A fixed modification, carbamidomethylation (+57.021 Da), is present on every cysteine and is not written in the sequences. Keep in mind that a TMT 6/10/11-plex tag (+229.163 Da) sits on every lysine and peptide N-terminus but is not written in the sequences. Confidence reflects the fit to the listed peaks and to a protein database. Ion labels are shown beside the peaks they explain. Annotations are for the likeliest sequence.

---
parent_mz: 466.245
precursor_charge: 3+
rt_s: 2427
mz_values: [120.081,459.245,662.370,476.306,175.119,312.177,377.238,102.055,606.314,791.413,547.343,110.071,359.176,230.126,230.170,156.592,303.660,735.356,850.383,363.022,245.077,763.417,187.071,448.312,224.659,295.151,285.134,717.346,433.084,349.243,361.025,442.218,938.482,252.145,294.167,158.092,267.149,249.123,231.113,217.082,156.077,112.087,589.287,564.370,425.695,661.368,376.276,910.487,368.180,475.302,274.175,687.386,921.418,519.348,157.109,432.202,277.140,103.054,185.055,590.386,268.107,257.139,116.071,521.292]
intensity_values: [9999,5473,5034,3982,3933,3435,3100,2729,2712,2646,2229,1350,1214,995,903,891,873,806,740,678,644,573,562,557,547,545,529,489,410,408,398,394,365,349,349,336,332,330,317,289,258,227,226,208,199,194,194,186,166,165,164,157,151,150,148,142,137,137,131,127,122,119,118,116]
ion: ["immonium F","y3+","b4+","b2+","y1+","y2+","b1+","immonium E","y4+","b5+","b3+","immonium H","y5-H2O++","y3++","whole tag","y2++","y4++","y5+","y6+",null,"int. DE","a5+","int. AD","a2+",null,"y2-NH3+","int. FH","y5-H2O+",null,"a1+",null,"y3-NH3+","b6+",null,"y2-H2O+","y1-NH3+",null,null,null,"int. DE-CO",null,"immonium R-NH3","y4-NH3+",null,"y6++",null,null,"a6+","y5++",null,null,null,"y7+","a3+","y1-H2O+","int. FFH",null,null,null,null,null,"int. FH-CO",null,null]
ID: FVADEFFHR (0.99)
Calculated mass: 1395.7138 Da | Share of listed intensity explained: 92% | Cleavages seen: 8 of 8 | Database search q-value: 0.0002 | Residues the ladder does not order: none

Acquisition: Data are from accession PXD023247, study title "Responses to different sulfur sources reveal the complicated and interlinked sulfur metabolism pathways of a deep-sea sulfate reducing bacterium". Species: Oceanidesulfovibrio marinus. Recorded for this sample: run type: fraction series; strain: CS1; material: cells. Enzymatic digestion was performed using trypsin. Instrument and fragmentation method: Q Exactive Plus, HCD.